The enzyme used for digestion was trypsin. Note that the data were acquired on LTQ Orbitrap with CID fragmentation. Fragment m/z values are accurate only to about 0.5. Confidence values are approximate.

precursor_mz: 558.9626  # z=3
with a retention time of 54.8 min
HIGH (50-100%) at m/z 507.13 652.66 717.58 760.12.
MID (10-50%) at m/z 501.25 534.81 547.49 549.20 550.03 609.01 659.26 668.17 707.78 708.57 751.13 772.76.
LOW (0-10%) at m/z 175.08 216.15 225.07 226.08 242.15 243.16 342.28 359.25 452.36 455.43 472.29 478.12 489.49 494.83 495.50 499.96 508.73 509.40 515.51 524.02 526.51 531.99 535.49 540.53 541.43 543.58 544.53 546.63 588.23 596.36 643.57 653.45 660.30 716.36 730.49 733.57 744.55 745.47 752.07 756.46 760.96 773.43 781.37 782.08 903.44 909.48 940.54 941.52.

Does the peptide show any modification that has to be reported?
The answer is no.

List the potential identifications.
GVSQSLGHHIANDAIR - 99%

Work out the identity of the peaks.
175.08 (y1), 216.15 (a3), 226.08 (b3-H2O), 359.25 (y3), 452.36 (b9 2+), 455.43 (y8 2+), 507.13 (y14 3+), 508.73 (b10 2+), 544.53 (b11 2+), 588.23 (y5), 609.01 (y11 2+), 652.66 (y12 2+), 659.26 (y6), 660.30 (y6 13C), 707.78 (y13-NH3 2+ or y13-H2O 2+), 716.36 (y13 2+), 751.13 (b15 2+ or y14-H2O 2+), 760.12 (y14 2+), 903.44 (b9), 909.48 (y8)

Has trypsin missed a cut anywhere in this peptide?
None were missed.

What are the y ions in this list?
y1, y3, y5, y6, y8, y11, y12, y13 and y14.

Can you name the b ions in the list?
b9, b10 and b11.

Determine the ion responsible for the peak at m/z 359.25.
The peak at m/z 359.25 belongs to y3, i.e. the last 3 residues (AIR), charge 1+.